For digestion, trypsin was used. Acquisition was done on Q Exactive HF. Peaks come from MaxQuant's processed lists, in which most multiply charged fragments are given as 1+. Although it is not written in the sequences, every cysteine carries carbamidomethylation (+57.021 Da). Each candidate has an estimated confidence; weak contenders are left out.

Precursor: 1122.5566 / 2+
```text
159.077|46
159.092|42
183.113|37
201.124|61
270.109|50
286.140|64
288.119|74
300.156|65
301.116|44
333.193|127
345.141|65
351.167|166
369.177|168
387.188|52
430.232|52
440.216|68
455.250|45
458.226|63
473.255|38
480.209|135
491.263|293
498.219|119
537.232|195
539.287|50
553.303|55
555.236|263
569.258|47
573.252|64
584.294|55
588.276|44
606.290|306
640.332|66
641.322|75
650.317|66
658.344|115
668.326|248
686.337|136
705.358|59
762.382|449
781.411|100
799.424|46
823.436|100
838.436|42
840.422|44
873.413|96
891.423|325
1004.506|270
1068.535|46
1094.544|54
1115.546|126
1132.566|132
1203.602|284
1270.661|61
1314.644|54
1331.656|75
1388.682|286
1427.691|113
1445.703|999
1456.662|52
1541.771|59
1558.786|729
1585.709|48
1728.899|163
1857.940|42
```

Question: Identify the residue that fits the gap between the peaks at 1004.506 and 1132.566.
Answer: gap=128.060; residue=glutamine (Q); residue mass=128.059

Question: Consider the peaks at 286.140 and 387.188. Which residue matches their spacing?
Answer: That is a gap of 101.048, so it matches threonine (T) (residue mass 101.048).

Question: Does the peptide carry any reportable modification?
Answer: None.

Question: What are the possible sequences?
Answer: EVGTEGILGGQAQIEGVDGTWK [almost certain, 99%]

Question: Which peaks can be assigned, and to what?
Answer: 1445.703 [y14], 1558.786 [y15], 762.382 [y7], 891.423 [y8], 606.290 [y5], 491.263 [y4], 1388.682 [y13], 1203.602 [y11], 1004.506 [y9], 668.326 [b7-H2O], 369.177 [b4-H2O], 1728.899 [y17], 686.337 [b7], 1132.566 [y10], 333.193 [y2], 1115.546 [y10-NH3], 498.219 [b5-H2O], 658.344 [a7], 1427.691 [y14-H2O], 781.411 [b8-H2O], 873.413 [y8-H2O], 1331.656 [y12], 288.119 [int GTE], 300.156 [int EGI], 345.141 [int GTEG], 286.140 [b3], 573.252 [b6], 201.124 [a2], 705.358 [y6], 1541.771 [y15-NH3], 1314.644 [y12-NH3], 1094.544 [b12-H2O], 387.188 [b4], 270.109 [int GTE-H2O], 159.077 [int GT], 799.424 [b8], 588.276 [y5-H2O], 838.436 [b9-H2O], 1857.940 [y18], 159.092 [imm. W], 473.255 [y4-H2O]

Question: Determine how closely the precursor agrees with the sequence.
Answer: theoretical_mz=1122.5608; error=-3.7 ppm.